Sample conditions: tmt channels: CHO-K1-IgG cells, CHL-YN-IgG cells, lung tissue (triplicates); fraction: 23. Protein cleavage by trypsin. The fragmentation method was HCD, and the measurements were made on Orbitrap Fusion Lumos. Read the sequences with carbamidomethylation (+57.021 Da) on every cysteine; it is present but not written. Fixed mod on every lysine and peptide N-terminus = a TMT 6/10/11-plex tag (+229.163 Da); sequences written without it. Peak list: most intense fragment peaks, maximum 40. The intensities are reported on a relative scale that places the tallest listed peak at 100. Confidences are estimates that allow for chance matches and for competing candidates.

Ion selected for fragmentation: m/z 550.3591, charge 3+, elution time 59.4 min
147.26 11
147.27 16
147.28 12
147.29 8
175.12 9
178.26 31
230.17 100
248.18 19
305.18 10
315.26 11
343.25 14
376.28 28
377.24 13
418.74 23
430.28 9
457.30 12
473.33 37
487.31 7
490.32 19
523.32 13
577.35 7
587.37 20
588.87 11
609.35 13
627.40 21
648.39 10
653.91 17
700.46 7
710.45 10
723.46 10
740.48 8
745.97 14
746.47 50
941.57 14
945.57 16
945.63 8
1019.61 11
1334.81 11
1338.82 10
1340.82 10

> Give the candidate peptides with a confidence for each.
LSFLKEPK (0.99)

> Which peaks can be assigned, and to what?
230.17 is whole tag; 473.33 is y2; 376.28 is y1; 653.91 is y7^2; 343.25 is b1; 588.87 is b6^2; 315.26 is a1; 430.28 is b2; 577.35 is b3

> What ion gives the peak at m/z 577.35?
Peak m/z 577.35 -> b3: the first 3 residues (LSF), charge 1+.

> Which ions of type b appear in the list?
b1, b2, b3 and b6.